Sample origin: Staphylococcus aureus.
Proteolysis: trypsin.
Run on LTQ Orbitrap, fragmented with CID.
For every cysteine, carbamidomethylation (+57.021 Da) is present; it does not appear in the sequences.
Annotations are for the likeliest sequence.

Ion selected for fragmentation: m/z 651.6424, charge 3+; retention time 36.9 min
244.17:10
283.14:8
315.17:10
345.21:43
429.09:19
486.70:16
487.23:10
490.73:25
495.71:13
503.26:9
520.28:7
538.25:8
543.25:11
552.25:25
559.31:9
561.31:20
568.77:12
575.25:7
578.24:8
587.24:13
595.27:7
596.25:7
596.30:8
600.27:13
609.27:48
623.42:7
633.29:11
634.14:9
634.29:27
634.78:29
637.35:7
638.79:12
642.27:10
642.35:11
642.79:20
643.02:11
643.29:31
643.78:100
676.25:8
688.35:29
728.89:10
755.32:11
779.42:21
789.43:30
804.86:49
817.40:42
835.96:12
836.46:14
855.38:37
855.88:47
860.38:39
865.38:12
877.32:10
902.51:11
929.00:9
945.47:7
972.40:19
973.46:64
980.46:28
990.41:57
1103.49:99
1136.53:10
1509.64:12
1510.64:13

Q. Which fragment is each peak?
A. {"y(2)": 244.17, "b(3)": 283.14, "y(3)": 345.21, "y(8)²⁺": 490.73, "y(5)": 559.31, "b(5)": 575.25, "y(6)": 688.35, "y(7)": 817.40, "b(8)": 860.38, "a(9)": 945.47, "b(9)": 973.46, "y(8)": 980.46, "b(10)": 1136.53, "b(13)": 1509.64, "b(13) 13C": 1510.64}

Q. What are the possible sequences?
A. NPAYEIGDIYEEDVTPK
Reliability: almost certain

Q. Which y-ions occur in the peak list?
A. y2, y3, y5, y6, y7 and y8.